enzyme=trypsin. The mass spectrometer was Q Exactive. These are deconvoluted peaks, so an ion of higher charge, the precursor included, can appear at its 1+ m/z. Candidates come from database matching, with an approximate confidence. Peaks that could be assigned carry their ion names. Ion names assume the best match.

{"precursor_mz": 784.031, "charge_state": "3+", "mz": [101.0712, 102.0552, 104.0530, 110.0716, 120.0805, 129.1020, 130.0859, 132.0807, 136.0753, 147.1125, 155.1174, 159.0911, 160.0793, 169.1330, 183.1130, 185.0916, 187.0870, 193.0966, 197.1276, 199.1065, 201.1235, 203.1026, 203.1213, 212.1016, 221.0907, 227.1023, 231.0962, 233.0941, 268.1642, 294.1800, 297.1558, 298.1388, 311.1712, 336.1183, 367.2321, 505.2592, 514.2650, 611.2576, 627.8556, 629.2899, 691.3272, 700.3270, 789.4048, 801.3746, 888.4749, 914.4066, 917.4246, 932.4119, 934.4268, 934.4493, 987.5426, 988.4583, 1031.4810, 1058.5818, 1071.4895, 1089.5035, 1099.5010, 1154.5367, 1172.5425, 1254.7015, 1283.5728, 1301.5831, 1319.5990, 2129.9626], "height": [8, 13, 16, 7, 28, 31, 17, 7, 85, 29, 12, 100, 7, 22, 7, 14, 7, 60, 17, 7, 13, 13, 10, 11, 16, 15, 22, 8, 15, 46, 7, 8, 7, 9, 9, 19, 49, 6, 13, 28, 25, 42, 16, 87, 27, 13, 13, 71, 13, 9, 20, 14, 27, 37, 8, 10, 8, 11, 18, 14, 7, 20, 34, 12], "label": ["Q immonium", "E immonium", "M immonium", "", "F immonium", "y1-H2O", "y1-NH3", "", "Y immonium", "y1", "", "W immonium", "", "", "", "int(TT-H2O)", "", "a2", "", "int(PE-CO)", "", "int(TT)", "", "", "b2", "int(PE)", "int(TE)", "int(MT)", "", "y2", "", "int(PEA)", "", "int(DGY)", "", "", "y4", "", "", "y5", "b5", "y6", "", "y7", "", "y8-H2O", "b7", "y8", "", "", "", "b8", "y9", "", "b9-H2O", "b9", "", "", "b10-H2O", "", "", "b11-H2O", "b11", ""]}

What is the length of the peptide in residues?
20 amino acid residues.

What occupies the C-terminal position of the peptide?
That is lysine (K).

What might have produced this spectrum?
* GYWQRPEATTEVMTADGYFK - 0.99

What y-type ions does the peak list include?
y1, y2, y4, y5, y6, y7, y8 and y9.

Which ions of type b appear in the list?
b2, b5, b7, b8, b9 and b11.

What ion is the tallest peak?
The m/z 159.0911 peak is W immonium, meaning the immonium ion of tryptophan.

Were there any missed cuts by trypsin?
None present.